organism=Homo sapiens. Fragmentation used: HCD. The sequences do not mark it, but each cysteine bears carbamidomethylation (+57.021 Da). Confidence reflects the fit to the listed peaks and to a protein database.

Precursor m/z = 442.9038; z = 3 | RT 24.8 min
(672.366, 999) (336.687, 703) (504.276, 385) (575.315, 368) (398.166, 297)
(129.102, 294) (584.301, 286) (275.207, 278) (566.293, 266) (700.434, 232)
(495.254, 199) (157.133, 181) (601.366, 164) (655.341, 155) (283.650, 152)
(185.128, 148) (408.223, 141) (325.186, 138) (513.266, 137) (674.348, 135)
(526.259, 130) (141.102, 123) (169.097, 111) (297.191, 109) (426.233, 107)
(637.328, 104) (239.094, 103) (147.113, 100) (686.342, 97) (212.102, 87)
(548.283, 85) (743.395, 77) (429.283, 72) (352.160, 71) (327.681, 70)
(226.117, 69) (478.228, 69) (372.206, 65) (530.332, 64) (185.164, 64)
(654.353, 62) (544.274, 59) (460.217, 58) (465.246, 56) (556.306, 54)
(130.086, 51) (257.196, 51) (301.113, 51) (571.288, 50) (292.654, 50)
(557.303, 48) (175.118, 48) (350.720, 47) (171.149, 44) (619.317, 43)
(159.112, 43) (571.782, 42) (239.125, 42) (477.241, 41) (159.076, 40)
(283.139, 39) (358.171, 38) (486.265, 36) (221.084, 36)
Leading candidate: PGGLTSAAPAGGDKK (99%)
Mods: none; Formula: C56H95N17O20; Monoisotopic mass: 1325.6939 Da; Mass error: -3.3 ppm; Matched intensity: 73%; Species: Homo sapiens; Precursor neutral mass: 1325.690 Da
Peak identities:
147.113 → y1
275.207 → y2
504.276 → y5
575.315 → y6
672.366 → y7
336.687 → y7^2
743.395 → y8
372.206 → y8^2
212.102 → b3
325.186 → b4
426.233 → b5
513.266 → b6
584.301 → b7
655.341 → b8
129.102 → y1-H2O
130.086 → y1-NH3
257.196 → y2-H2O
486.265 → y5-H2O
557.303 → y6-H2O
654.353 → y7-H2O
327.681 → y7-H2O^2
408.223 → b5-H2O
495.254 → b6-H2O
566.293 → b7-H2O
637.328 → b8-H2O
297.191 → a4
556.306 → a7
141.102 → internal-AP-CO
159.076 → internal-SA
169.097 → internal-AP
226.117 → internal-PAG
283.139 → internal-PAGG
301.113 → internal-AGGD
358.171 → internal-GGDK
398.166 → internal-PAGGD
526.259 → internal-PAGGDK